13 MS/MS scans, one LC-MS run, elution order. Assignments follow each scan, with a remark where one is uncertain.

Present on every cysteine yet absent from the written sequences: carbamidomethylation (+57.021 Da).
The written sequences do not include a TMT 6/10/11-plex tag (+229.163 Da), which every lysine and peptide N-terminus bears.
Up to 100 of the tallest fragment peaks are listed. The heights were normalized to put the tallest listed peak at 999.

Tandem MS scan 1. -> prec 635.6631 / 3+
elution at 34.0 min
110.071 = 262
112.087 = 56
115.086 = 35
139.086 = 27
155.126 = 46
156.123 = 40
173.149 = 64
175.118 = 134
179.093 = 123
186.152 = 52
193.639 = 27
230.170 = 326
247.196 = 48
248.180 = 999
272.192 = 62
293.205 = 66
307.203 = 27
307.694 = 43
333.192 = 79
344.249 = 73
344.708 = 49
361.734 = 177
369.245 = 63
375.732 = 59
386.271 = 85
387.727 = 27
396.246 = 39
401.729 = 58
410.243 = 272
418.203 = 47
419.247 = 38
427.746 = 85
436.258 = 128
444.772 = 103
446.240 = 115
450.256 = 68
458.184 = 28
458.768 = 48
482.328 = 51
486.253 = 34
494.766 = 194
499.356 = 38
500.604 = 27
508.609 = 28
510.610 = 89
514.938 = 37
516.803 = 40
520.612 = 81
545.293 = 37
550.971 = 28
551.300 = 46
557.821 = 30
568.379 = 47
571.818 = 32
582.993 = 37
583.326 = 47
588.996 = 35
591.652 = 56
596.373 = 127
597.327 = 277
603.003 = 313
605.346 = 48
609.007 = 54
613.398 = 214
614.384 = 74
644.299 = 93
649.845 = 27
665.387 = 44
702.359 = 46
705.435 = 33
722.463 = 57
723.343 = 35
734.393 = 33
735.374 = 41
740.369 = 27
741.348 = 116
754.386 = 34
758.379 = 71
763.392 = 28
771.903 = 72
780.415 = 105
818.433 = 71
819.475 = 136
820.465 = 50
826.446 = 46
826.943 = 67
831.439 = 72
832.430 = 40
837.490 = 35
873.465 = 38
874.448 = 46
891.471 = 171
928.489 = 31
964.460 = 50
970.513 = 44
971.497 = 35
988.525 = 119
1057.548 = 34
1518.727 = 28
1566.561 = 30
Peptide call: no peptide assigned

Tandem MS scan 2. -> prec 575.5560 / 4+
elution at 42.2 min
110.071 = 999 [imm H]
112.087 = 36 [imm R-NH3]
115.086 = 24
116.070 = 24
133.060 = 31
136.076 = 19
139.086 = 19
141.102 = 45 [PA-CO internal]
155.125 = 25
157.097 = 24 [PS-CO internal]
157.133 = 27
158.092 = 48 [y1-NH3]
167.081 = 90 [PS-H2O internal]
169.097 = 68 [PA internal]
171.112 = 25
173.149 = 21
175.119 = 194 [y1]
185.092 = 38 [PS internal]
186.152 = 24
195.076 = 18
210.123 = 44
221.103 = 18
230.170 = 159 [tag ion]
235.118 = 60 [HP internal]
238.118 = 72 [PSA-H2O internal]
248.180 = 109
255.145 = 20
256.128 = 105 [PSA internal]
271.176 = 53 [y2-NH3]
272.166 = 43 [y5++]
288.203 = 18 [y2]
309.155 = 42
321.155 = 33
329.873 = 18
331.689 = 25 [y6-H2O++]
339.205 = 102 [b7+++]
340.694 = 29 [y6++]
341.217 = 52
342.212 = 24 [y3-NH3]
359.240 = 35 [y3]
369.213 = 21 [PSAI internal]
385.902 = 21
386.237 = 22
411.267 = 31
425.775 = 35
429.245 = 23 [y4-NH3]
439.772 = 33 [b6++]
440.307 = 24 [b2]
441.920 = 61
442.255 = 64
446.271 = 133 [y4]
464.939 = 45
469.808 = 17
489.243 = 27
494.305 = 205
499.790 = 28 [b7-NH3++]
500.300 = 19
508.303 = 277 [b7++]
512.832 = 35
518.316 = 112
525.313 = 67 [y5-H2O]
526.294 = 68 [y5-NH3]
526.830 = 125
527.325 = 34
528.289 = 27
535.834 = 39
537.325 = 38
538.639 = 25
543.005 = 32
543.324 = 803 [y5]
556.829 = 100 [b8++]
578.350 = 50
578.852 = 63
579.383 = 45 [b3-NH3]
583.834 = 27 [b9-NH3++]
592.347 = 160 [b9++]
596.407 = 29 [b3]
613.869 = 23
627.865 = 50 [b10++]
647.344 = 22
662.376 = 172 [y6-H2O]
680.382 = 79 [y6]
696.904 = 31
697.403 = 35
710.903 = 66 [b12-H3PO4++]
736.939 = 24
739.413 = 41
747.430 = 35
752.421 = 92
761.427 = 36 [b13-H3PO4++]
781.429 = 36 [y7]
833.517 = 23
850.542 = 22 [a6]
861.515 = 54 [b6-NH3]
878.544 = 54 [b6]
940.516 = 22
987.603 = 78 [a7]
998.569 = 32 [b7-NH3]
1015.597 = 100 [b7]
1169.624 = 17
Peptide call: PIRPGQHPAAS(+79.97)PTHPSAIR
Confidence: 99%
Alternatives: none found
Modified residues: phosphorylation on S11; Elemental formula: C95[13C]4H161N31[15N]O29P

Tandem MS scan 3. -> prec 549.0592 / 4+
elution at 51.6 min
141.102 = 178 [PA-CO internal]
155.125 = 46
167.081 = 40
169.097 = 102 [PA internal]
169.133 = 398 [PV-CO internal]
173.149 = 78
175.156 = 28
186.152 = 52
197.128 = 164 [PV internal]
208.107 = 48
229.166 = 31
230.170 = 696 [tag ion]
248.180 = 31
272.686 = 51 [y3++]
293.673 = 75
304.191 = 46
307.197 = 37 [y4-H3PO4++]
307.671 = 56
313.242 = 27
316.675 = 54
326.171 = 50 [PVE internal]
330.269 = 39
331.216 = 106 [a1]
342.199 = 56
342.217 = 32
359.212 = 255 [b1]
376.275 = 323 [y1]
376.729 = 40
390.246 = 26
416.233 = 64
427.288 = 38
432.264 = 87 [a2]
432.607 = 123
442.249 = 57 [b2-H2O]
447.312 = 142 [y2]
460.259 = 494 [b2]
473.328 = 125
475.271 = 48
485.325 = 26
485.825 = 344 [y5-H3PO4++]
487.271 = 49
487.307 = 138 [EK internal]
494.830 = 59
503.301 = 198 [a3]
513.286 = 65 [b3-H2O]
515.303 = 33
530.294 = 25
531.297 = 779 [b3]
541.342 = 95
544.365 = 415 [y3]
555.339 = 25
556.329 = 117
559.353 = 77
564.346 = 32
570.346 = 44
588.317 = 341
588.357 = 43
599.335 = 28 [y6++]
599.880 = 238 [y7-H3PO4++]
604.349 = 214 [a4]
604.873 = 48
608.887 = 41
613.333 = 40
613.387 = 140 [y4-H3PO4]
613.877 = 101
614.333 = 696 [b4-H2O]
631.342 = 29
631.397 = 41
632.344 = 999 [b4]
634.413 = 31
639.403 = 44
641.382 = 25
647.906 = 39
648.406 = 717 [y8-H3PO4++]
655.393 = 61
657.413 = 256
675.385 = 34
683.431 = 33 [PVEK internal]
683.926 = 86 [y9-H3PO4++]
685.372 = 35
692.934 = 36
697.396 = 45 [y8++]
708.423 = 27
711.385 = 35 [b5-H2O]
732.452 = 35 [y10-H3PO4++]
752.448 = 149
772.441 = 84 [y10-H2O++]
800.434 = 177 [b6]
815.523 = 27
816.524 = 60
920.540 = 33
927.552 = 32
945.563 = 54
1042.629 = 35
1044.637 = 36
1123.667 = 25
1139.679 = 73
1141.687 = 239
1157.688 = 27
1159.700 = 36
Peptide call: ETATPAPVEKS(+79.97)PAK
Confidence: 99%
Alternatives: none found
Modified residues: phosphorylation on S11; Elemental formula: C86[13C]12H165N19[15N]3O31P

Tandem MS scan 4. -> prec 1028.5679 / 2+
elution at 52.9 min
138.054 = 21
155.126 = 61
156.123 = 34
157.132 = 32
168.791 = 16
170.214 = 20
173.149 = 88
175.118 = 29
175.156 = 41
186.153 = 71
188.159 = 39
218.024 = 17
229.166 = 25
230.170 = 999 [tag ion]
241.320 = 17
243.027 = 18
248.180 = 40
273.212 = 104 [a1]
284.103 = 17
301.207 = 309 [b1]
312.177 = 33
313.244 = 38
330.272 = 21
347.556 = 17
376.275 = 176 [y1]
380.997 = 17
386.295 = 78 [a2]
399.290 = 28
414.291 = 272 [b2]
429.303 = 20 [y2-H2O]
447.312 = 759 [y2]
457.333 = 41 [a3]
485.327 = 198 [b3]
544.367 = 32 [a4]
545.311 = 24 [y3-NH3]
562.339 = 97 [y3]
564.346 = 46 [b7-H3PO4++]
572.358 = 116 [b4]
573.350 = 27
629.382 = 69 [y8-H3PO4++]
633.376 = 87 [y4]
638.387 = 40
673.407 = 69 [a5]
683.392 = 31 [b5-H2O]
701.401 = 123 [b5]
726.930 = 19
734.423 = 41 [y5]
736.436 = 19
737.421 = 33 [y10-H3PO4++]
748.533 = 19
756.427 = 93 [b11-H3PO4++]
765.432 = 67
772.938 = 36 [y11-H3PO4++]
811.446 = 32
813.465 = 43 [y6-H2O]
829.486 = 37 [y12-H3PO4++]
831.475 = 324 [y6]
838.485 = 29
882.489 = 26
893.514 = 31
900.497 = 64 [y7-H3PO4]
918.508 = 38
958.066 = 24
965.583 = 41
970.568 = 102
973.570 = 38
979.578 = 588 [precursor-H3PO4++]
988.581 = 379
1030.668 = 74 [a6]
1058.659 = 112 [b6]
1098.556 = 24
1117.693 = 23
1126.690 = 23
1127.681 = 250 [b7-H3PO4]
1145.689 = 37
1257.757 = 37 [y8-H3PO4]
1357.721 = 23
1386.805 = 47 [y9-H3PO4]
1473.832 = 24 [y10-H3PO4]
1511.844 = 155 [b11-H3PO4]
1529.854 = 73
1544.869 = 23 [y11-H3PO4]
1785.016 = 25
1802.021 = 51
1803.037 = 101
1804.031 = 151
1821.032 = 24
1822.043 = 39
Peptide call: ALASEKS(+79.97)PTADAK
Confidence: 99%
Alternatives: none found
Modified residues: phosphorylation on S7; Elemental formula: C78[13C]12H154N18[15N]3O30P

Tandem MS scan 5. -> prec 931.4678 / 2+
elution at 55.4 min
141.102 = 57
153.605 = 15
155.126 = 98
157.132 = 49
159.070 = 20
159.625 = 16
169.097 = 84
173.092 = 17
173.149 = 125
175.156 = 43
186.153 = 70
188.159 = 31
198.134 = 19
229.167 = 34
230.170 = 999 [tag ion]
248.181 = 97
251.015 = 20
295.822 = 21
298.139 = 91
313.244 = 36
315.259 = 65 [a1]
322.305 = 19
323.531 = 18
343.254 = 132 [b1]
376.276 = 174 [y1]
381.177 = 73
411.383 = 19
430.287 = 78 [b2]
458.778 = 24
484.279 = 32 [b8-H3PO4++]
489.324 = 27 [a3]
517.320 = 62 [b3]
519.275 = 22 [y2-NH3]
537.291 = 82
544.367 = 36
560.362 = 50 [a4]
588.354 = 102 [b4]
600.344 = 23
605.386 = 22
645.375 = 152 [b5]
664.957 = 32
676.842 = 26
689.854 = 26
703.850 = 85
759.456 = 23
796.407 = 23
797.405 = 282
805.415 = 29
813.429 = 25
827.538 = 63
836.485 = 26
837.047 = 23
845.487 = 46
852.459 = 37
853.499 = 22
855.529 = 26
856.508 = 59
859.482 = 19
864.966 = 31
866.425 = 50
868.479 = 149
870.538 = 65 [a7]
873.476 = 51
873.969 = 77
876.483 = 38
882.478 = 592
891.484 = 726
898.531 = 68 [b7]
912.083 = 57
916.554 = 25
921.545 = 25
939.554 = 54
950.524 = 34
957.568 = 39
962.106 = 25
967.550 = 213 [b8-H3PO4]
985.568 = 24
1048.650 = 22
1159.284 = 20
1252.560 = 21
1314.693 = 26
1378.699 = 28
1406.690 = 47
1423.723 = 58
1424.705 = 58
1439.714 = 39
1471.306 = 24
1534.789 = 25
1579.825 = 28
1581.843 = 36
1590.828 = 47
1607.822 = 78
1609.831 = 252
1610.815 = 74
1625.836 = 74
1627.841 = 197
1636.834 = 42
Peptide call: LSSAGPRS(+79.97)PYCK picked at isotope +1
Confidence: 65%
Alternatives: LSSAGPRSPY(+79.97)CK picked at isotope +1, 20%; another sequence or form, 15%
The site of the modification is ambiguous.

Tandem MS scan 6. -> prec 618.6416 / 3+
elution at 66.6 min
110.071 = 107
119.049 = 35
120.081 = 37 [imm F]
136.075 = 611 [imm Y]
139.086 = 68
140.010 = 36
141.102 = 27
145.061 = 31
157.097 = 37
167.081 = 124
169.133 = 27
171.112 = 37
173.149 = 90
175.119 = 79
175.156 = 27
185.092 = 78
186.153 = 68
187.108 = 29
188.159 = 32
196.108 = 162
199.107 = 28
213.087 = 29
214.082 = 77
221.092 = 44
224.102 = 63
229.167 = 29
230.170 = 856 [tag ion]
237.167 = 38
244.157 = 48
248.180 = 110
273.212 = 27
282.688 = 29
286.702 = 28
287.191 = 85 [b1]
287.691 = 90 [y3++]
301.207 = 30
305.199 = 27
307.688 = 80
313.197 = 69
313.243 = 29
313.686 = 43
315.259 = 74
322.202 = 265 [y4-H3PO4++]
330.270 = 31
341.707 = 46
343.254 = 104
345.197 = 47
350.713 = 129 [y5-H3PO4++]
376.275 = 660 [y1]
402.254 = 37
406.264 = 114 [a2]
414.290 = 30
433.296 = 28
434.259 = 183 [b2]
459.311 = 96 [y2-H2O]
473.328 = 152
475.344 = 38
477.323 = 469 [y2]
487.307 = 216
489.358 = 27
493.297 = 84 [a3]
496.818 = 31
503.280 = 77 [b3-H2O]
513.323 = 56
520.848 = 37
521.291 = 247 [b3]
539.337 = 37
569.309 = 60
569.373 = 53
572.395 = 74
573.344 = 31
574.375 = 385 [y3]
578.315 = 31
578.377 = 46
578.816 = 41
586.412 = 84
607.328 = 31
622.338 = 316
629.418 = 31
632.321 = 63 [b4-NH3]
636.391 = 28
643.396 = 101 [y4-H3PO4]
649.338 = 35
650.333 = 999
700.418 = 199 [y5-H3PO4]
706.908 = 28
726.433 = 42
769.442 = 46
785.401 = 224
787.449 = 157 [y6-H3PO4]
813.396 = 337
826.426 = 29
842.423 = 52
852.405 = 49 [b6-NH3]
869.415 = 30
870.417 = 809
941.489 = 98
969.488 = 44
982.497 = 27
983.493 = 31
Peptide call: GFSQYGVSGS(+79.97)PTK picked at isotope +1
Confidence: 45%
Alternatives: another sequence or form, 55%

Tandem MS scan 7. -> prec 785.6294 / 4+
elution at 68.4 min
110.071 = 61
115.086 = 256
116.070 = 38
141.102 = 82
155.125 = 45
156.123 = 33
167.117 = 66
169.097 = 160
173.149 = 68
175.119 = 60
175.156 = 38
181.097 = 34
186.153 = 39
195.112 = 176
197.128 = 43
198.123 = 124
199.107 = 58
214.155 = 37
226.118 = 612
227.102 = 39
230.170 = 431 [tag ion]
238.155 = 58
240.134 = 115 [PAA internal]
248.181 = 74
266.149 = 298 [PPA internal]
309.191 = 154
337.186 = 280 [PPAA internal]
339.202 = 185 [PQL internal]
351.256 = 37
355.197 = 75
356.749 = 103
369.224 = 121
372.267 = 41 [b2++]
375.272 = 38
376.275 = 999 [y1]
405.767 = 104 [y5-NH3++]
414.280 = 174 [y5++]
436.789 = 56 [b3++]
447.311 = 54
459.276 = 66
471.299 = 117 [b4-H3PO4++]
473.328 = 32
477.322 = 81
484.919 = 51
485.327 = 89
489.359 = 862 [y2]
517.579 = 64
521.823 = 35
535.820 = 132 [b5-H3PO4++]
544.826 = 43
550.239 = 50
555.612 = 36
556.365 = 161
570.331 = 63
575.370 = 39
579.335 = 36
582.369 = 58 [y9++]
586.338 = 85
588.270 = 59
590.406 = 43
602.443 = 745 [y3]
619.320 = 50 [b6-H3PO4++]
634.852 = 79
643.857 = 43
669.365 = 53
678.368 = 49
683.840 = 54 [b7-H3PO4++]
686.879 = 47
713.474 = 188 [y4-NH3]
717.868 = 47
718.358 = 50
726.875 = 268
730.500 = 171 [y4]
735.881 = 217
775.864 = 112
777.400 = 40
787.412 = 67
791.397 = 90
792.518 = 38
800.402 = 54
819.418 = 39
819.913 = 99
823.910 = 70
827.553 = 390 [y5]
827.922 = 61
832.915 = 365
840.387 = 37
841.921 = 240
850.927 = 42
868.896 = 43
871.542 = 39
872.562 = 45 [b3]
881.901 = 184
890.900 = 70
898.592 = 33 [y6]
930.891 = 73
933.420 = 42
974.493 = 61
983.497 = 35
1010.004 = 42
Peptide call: KRES(+79.97)ES(+79.97)ESDET(+79.97)PPAAPQLIK
Confidence: 40%
Alternatives: KRES(+79.97)ESES(+79.97)DET(+79.97)PPAAPQLIK, 30%; KRES(+79.97)ES(+79.97)ES(+79.97)DETPPAAPQLIK, 25%
The site of the modification is ambiguous.

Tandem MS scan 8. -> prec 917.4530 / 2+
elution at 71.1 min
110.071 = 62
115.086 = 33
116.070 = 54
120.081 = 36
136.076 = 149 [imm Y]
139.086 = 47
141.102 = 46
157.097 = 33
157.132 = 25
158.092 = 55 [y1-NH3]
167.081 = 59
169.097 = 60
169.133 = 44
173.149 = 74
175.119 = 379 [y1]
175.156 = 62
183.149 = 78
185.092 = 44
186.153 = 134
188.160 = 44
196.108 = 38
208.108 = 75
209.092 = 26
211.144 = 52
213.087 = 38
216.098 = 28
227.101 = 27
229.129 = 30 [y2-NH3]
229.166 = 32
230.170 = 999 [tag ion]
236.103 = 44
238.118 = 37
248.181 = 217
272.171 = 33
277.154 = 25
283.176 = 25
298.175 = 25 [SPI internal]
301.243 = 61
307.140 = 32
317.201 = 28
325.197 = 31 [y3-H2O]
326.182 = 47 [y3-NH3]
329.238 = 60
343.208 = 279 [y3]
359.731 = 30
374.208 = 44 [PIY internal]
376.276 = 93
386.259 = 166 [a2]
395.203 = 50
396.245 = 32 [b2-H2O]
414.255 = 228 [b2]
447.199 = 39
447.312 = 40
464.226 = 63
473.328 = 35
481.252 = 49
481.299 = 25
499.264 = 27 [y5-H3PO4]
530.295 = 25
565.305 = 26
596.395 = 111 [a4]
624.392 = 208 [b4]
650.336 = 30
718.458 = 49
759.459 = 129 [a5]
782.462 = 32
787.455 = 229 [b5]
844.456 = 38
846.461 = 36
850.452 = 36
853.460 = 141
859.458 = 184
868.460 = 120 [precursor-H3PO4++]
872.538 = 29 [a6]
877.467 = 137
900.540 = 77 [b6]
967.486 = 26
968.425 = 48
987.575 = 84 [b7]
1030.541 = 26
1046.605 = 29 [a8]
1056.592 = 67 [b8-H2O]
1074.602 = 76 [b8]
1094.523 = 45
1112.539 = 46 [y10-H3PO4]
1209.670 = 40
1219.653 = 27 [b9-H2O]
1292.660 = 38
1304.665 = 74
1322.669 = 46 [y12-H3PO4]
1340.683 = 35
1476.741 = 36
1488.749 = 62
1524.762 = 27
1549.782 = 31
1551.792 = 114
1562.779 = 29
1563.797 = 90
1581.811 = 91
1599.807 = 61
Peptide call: PSPIYISSYSS(+79.97)PAR
Confidence: 85%
Alternatives: PSPIYISSYS(+79.97)SPAR, 15%
The site of the modification is ambiguous.
Modified residues: phosphorylation on S11; Elemental formula: C77[13C]4H126N18[15N]O27P

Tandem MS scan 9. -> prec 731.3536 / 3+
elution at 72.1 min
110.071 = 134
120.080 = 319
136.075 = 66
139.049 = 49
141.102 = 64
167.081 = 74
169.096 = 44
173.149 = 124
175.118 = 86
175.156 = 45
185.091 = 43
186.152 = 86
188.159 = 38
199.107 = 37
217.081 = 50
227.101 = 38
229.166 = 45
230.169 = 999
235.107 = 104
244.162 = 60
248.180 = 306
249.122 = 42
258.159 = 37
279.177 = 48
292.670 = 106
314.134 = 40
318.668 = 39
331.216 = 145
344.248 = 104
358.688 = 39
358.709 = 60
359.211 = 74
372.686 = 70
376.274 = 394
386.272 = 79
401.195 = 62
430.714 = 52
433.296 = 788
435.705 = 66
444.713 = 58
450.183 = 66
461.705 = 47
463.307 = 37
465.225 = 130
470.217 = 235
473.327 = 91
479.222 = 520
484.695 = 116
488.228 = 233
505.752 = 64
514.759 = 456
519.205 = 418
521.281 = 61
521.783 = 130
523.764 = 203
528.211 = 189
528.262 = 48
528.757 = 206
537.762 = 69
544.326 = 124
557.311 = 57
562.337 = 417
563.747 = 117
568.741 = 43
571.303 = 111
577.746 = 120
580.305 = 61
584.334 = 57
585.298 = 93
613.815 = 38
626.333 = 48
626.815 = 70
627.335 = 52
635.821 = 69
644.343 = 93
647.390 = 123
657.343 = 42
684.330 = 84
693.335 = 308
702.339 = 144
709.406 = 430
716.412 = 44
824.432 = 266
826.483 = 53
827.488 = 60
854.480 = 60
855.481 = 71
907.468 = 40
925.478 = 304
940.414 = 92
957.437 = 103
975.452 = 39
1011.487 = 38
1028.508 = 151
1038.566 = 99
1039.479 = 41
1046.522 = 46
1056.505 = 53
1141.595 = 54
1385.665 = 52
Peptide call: no confident match

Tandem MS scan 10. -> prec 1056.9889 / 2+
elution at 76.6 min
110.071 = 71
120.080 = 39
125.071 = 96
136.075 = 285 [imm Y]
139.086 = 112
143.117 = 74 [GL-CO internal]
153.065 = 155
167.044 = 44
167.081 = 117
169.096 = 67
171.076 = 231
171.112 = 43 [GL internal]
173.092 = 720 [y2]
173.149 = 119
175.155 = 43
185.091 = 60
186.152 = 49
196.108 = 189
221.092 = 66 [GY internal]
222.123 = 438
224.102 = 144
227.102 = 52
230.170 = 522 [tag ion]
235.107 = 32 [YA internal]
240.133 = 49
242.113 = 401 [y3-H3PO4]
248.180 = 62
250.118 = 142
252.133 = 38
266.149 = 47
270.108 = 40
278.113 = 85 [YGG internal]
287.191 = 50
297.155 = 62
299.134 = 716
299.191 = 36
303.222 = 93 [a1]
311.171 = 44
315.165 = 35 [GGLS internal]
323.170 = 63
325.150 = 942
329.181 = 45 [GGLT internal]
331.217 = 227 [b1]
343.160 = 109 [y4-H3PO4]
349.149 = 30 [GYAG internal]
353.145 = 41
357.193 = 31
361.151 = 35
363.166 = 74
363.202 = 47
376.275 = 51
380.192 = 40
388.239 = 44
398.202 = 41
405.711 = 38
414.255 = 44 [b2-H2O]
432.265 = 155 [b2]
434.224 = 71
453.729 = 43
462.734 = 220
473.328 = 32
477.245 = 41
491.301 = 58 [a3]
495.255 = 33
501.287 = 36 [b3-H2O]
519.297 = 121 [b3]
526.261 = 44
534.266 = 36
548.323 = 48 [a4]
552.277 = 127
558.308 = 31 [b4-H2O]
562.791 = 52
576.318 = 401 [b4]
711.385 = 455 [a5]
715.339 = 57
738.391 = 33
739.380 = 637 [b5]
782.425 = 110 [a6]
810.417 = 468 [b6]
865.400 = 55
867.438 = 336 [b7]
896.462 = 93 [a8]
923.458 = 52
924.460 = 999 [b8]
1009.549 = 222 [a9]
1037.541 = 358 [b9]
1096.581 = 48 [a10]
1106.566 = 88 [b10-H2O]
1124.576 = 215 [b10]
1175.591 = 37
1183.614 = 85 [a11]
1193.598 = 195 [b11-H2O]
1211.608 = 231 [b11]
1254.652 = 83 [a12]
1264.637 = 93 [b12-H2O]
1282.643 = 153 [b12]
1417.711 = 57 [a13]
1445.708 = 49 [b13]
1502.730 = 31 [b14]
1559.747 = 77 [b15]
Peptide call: TTSGYAGGLSSAYGGLTS(+79.97)PG
Confidence: 98%
Alternatives: none found
Modified residues: phosphorylation on S18; Elemental formula: C85[13C]4H139N21[15N]O35P

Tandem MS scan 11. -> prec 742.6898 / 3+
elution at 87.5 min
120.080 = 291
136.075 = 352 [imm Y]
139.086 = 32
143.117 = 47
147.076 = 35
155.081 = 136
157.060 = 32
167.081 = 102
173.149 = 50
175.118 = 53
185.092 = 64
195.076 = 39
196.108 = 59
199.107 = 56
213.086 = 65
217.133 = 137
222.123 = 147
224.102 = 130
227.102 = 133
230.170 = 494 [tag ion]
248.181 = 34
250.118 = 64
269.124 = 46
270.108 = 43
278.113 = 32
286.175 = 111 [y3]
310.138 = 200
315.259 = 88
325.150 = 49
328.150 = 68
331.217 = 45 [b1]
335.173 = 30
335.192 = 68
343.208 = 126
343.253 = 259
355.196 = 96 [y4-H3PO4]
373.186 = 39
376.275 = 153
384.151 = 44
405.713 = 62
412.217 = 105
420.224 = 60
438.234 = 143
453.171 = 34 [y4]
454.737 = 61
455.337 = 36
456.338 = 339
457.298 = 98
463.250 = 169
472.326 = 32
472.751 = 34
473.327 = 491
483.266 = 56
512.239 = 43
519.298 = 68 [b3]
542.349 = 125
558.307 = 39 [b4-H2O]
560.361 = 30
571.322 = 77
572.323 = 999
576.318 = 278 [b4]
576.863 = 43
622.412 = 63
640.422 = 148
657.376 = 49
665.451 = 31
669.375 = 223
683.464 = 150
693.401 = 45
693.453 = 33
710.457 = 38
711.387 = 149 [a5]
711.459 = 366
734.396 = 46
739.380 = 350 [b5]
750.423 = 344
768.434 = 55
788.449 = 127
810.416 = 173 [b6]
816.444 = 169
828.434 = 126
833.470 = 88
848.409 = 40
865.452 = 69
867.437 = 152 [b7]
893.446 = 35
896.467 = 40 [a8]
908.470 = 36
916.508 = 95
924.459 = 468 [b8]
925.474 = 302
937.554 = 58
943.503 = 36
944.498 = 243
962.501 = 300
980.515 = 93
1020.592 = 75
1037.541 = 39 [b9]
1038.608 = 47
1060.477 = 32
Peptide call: TTSGYAGGLSSAYGGLTS(+79.97)PGL
Confidence: 85%
Alternatives: TTSGYAGGLS(+79.97)SAYGGLTSPGL, 5%
The site of the modification is ambiguous.
Modified residues: phosphorylation on S18; Elemental formula: C91[13C]4H150N22[15N]O36P

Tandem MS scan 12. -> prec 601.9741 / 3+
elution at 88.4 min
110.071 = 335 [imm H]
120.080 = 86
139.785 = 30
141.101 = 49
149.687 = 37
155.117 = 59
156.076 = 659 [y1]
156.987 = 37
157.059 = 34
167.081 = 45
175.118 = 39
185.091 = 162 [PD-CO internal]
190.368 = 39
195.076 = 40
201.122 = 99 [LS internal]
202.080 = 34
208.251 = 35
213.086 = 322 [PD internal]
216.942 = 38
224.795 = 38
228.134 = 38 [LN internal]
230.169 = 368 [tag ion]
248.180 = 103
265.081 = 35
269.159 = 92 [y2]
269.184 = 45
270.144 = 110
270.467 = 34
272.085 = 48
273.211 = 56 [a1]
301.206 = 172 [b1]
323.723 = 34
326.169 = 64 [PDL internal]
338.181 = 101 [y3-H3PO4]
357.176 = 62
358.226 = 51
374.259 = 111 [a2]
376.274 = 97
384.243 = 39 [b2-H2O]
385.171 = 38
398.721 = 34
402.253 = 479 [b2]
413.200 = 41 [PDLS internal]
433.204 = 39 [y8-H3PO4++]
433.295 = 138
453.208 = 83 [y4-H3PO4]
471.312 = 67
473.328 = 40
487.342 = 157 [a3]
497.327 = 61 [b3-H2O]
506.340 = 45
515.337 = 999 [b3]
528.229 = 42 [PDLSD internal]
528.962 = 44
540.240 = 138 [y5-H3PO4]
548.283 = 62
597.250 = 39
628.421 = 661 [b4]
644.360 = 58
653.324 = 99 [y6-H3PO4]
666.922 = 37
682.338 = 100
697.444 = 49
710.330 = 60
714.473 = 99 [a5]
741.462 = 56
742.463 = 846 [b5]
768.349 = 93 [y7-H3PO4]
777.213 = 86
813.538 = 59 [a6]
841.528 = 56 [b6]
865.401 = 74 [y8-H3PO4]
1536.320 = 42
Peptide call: ATLLNVPDLSDS(+79.97)IH
Confidence: 80%
Alternatives: ATLLNVPDLS(+79.97)DSIH, 20%
The site of the modification is ambiguous.

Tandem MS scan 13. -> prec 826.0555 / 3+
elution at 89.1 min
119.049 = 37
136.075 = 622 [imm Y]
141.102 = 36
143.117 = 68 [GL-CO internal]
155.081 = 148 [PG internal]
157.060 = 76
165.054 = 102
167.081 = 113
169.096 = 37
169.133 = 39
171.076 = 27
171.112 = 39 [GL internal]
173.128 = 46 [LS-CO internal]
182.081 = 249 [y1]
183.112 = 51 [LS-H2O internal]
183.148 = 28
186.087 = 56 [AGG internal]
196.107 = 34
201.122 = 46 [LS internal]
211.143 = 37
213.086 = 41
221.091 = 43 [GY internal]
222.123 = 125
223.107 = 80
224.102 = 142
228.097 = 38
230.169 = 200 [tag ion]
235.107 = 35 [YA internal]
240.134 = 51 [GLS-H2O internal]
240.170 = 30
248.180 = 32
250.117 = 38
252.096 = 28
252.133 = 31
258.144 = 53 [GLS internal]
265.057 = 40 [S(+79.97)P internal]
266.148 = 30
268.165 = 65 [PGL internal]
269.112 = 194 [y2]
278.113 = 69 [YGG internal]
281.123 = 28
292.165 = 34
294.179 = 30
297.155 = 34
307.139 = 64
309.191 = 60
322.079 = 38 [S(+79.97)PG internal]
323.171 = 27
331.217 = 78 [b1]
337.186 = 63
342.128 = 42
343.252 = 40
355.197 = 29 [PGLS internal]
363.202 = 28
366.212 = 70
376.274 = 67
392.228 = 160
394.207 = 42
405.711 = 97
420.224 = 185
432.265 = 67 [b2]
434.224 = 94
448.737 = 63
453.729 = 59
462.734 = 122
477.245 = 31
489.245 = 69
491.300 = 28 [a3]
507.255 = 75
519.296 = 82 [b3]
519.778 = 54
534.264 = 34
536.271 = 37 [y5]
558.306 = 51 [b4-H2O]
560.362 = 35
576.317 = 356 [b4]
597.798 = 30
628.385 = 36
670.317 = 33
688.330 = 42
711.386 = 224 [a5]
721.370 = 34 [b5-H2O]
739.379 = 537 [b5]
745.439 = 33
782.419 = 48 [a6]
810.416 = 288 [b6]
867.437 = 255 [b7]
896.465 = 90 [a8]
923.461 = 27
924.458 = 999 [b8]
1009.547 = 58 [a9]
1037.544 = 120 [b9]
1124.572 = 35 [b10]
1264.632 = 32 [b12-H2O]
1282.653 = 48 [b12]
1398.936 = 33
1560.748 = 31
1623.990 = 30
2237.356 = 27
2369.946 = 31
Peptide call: TTSGYAGGLSSAYGGLTS(+79.97)PGLSY
Confidence: 75%
Alternatives: TTSGYAGGLSSAYGGLT(+79.97)SPGLSY, 15%; TTSGYAGGLSSAY(+79.97)GGLTSPGLSY, 5%
The site of the modification is ambiguous.

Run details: The material is from Homo sapiens. Sample conditions: strain: HuCCT1; material: biliary tract cancer cells; extract: IMAC phosphopeptide enrichment. The digestion used trypsin. The instrument was Q Exactive.